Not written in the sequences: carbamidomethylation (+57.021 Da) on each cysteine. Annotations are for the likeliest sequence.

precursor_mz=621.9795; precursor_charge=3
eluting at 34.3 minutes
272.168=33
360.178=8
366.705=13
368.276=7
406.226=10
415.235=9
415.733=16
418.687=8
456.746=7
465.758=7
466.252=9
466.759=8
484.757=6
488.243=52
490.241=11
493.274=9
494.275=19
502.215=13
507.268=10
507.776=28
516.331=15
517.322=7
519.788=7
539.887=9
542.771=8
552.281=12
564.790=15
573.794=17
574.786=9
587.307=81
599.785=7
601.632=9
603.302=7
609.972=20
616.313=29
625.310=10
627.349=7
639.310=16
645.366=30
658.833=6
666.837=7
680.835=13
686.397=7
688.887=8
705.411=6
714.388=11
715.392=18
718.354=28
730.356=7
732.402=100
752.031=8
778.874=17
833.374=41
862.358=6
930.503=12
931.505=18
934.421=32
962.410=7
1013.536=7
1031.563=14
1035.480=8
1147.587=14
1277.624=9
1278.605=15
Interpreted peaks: {"272.17": "y2", "488.24": "y4", "587.31": "y5", "718.35": "y6", "833.37": "y7", "934.42": "y8", "1035.48": "y9", "516.33": "b4", "645.37": "b5", "732.40": "b6", "366.71": "b6^2", "415.24": "b7^2", "930.50": "b8", "465.76": "b8^2", "1031.56": "b9", "573.79": "b10^2", "1277.62": "b11", "639.31": "b11^2", "714.39": "b6-H2O", "406.23": "b7-H2O^2", "456.75": "b8-H2O^2", "1013.54": "b9-H2O", "507.27": "b9-H2O^2", "507.78": "b9-NH3^2", "564.79": "b10-H2O^2", "730.36": "b13-H2O^2", "616.31": "precursor-NH3^3"}
Proposed peptide: VRLFESPTTDMVTDPR
Certainty: almost certain
Theoretical neutral mass: 1862.9196 Da | Mass error: -1.6 ppm | Cleavages seen: 10 of 15 | From protein: Minor tail protein (23, Q9B098) | Position in protein: 118-133 | Observed mass: 1862.917 Da | Residues whose order the peaks leave open: V1-F4, T13-D14, P15-R16

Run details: Taxonomy: Mycobacterium phage Bxb1. Experimental condition: material: purified phage particles; extract: SDS lysate, S-trap tryptic digest. Peptides were generated by digestion with trypsin. The data come from timsTOF Pro 2.